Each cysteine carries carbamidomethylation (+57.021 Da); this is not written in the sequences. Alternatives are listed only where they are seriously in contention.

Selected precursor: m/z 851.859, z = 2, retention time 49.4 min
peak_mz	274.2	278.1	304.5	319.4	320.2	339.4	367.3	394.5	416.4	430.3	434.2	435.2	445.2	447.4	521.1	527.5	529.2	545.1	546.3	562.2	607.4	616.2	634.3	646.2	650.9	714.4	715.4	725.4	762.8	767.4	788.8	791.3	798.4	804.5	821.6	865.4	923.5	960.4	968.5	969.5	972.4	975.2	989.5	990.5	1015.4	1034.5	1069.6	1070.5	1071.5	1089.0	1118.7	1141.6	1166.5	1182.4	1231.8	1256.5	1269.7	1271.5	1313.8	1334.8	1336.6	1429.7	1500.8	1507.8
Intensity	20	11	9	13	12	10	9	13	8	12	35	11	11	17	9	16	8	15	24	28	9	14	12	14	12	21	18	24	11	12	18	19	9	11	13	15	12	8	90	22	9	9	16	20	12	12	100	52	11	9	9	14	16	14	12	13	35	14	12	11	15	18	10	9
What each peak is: 447.4 [y4]; 562.2 [y5]; 725.4 [y6]; 968.5 [y8]; 1069.6 [y9]; 1269.7 [y11]; 1429.7 [y12]; 274.2 [b2]; 434.2 [b3]; 634.3 [b5]; 1141.6 [b9]; 1256.5 [b10]; 430.3 [y4-NH3]; 960.4 [b8-H2O]; 435.2 [b3 13C]; 969.5 [y8 13C]; 1070.5 [y9 13C]
Proposed peptide: SWCSLTENYDQDGK
Est. probability: 90%
Elemental formula: C71H103N19O28S | Calculated mass: 1701.6941 Da | Explained intensity: 46% | Bond coverage: 7 of 13 | From protein: Fibronectin type-II domain-containing protein (A0A8W4FFK4) | Position in protein: 103-116 | Taxon: Sus scrofa | Measured neutral mass: 1701.703 Da | Residues the ladder does not order: S1-W2, S4-L5, E7-N8, Q11-K14

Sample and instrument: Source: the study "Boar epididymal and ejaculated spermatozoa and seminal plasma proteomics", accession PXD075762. Organism: Sus scrofa domesticus. The sample: strain: Pietrain; material: epididymal spermatozoa; health: mature fertile; fraction: gel band 16; extract: SDS extraction, SDS-PAGE in-gel tryptic digest. enzyme=trypsin. Instrument used: LTQ Orbitrap Velos. Fragmentation used: CID. Fragments were measured at unit resolution, so match them within 0.5 m/z.